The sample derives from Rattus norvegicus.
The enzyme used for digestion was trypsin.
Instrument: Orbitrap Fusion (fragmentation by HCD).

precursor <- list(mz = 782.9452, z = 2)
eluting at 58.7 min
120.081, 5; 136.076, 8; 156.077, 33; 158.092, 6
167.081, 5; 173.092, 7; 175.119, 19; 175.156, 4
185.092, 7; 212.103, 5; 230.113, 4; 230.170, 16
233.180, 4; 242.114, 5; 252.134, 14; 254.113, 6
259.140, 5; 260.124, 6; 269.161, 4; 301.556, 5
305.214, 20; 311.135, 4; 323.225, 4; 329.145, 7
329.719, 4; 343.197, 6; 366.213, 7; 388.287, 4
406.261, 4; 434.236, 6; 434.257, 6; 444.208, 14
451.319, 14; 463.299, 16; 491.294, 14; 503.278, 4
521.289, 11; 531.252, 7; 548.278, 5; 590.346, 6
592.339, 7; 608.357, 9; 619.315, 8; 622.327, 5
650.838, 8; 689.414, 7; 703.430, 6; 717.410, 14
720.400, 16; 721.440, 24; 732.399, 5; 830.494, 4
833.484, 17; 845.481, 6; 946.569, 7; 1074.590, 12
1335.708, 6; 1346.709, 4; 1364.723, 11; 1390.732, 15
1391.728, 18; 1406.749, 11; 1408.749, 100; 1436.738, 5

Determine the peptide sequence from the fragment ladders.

The precursor appears at m/z 782.9452 with charge 2+; its neutral mass is 1563.876 Da.

Reading the y ions from the C-terminus, with water plus a proton (19.018) as the start:
y1 175.119: +156.101 = R
y? 434.236: +259.117 = a mass that would fit C(+57.02) + V, or M + Q
y? 548.278: +114.042 = N
y? 619.315: +71.037 = A
y? 732.399: +113.084 = L/I
y? 845.481: +113.082 = L/I
y? 1074.590: +229.109 = a mass that would fit Q + T
Remaining mass between the last y ion and MH+: 490.29 = W with the terminal +304.21

In the b series, reading runs from the N-terminus and begins at a proton (1.007):
b1 491.294: +490.287 = W with the terminal +304.21
b2 592.339: +101.045 = T
b3 720.400: +128.061 = Q
b4 833.484: +113.084 = L/I
b5 946.569: +113.085 = L/I

Putting the steps together: [+304.2071]-WTQLLAN[gap 259.117]R. This is not a full sequence. Each L may be isoleucine.

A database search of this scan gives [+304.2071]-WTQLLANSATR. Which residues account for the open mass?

SAT accounts for the 259.117 gap (calc. 259.117).
Peptide mass: 1563.869 Da (calculated).

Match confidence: firm, 99%
Annotated peaks:
158.092: y1-NH3
175.119: y1
242.114: int. SAT-H2O
259.140: y2-NH3
260.124: int. SAT
305.214: tag ion
343.197: int. TQL
434.236: y4
463.299: a1
491.294: b1
531.252: y5-NH3
548.278: y5
592.339: b2
619.315: y6
720.400: b3
732.399: y7
833.484: b4
845.481: y8
946.569: b5
1074.590: y10